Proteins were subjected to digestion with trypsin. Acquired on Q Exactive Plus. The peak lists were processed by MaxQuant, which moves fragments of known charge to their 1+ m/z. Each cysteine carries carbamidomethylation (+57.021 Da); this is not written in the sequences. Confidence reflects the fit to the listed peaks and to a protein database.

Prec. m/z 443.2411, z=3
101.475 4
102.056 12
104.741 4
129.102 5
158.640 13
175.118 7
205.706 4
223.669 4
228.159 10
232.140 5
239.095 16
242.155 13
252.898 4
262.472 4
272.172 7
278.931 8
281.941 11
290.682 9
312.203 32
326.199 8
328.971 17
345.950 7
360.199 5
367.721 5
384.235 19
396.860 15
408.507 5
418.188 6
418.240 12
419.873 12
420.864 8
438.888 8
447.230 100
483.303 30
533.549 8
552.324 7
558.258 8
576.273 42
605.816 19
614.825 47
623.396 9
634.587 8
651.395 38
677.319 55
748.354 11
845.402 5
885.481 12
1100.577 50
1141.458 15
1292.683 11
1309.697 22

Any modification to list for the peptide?
No, nothing to report.

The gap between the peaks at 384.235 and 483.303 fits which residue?
The separation is 99.068, consistent with valine (V) at residue mass 99.068.

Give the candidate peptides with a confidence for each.
VQRVPATESQGR (very high, 99%)

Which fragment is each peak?
Imm-E 102.056
y1 175.118
y2 232.140
b4²⁺ 242.155
b5²⁺ 290.682
b6²⁺ 326.199
y3 360.199
b7-H2O²⁺ 367.721
b3 384.235
y4 447.230
b4 483.303
y5-H2O 558.258
y5 576.273
y11-H2O²⁺ 605.816
y11²⁺ 614.825
a6 623.396
b6 651.395
y6 677.319
y7 748.354
y8 845.402
y10 1100.577